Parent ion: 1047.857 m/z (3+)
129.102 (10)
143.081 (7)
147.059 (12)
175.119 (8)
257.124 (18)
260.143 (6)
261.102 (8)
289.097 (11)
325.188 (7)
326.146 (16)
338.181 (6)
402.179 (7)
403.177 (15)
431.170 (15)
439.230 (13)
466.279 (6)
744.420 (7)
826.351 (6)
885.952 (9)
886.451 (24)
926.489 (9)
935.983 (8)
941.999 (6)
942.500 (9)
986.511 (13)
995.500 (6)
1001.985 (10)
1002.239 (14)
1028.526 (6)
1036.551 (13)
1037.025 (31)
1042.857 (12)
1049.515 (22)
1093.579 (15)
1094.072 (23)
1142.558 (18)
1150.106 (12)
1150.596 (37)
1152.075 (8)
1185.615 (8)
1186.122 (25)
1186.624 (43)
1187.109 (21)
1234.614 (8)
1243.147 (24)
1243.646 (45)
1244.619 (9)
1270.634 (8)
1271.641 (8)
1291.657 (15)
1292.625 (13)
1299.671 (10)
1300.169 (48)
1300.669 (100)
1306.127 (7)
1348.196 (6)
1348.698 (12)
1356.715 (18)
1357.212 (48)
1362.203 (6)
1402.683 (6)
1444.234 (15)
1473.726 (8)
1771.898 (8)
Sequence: AANC[+71.0371]LNNANITTVGQLAMKSESEMLKYR (90%)
Modifications: propionamide on C4
Molecular formula: C131H221N39O44S3
Theoretical neutral mass: 3140.5417 Da
Share of listed intensity explained: 18%
Backbone bonds with an ion: 14 of 27
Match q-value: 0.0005
Protein: DNA-directed RNA polymerase subunit alpha (rpoA, B2UL53)
Protein positions: 283-310
Species: Akkermansia muciniphila
Order taken from the database: N9-V13, G14-M18, S20-E21, E23-L25
Explained peaks:
143.08: b2
175.12: y1
257.12: b3
338.18: y2
403.18: a4
431.17: b4
466.28: y3
826.35: b8-NH3
885.95: y15++
926.49: y7
1142.56: y9
1150.11: y20++
1152.08: b22++
1185.62: y21++
1270.63: y10
1271.64: y10 M+1
1299.67: y23++
1402.68: b26++

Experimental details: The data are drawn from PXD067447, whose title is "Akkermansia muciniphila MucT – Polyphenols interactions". Source species: Akkermansia muciniphila ATCC BAA-835. Proteins were cut into peptides with trypsin. The fragmentation method was HCD, and the measurements were made on Orbitrap Exploris 480.